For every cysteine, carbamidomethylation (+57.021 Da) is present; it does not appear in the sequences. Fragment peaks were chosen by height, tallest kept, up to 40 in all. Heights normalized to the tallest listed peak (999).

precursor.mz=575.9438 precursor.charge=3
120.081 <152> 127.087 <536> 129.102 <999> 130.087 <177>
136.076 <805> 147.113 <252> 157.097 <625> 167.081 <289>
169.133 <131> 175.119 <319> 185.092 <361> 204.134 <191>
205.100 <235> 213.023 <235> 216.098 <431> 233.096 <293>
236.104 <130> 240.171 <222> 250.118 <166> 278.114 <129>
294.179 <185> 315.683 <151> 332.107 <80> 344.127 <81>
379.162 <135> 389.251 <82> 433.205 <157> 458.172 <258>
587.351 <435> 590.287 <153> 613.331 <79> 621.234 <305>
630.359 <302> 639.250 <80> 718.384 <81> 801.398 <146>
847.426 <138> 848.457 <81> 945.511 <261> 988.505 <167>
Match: unidentified
Neutral mass: 1724.810 Da

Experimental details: Biological source: Dreissena polymorpha. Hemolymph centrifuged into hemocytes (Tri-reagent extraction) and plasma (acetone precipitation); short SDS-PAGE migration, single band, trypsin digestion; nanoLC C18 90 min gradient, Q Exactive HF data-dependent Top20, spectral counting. The digesting enzyme was trypsin. Spectra were acquired on Q Exactive HF.